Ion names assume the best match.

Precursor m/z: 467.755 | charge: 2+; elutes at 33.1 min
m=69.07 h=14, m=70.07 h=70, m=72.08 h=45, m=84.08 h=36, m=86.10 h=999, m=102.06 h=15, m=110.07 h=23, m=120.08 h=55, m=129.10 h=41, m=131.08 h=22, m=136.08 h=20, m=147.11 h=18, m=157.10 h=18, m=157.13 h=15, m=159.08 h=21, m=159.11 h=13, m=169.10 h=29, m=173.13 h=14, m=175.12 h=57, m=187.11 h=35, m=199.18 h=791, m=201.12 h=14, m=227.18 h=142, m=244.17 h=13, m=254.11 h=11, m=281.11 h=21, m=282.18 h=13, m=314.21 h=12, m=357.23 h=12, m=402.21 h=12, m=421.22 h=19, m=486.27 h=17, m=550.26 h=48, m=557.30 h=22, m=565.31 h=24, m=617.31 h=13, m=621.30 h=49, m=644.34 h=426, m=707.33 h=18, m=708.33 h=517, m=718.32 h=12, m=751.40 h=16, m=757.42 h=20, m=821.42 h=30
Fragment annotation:
- y1, 175.12
- y3, 421.22
- y4, 550.26
- y5, 621.30
- y6, 708.33
- y7, 821.42
- b2, 227.18
- b3, 314.21
- y3-64, 357.23
- y4-64, 486.27
- y5-64, 557.30
- y6-64, 644.34
- y7-64, 757.42
- y7-18^2, 402.21
- a2, 199.18
- internal SA-28, 131.08
- internal SA, 159.08
- internal IS-28, 173.13
- internal IS, 201.12
- immonium V, 72.08
- immonium L/I, 86.10
- immonium E, 102.06
Peptide: LISAEM(ox)VR
Confidence in the match: 0.99
Alternatives: none close
Modifications: oxidation on M6; Elemental formula: C39H71N11O13S

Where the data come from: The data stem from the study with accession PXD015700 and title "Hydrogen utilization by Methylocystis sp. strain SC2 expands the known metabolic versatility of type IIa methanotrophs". Species of origin: Methylocystis hydrogenophila. Sample details: strain: SC2; material: cells. The peptides come from proteins digested with trypsin. Instrument = Q Exactive.